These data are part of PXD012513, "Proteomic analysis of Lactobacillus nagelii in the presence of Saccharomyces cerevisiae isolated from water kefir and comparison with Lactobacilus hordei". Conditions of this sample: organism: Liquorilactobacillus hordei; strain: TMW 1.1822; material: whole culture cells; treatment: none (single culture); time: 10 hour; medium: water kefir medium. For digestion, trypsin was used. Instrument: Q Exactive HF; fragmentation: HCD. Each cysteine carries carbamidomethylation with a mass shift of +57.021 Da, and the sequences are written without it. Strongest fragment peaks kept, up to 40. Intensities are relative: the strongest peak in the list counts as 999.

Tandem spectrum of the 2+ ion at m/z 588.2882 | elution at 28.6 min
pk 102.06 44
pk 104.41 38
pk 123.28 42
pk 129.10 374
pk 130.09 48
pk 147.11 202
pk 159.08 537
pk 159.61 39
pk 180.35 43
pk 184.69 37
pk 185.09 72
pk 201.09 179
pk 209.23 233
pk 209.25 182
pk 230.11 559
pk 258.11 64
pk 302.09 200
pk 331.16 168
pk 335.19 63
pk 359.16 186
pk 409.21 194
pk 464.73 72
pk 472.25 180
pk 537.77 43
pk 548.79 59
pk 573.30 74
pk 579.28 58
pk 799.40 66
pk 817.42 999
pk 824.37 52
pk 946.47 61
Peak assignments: y1 +K at 147.11 | y3 +TS at 335.19 | y4 +H at 472.25 | y5 +T at 573.30 | y7 +PF at 817.42 | y7++ at 409.21 | y8 +E at 946.47 | y10++ +GA at 537.77 | b2 +TG at 159.08 | b3 +A at 230.11 | b4 +E at 359.16 | y1-H2O at 129.10 | y1-NH3 at 130.09 | y7-H2O at 799.40 | y8-H2O++ at 464.73 | a4 at 331.16 | prec-H2O++ at 579.28 | internal AE at 201.09 | internal GAE at 258.11 | E immonium at 102.06
Sequence: TGAEPFTHTSK
Confidence: very strong, 99%
PTMs: none; Formula: C51H78N14O18; Error: -0.0 ppm; Explained intensity: 81%; Bonds covered: 8 of 10; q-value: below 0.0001; Species: Liquorilactobacillus hordei; Residues whose order the peaks leave open: P5-F6, T9-S10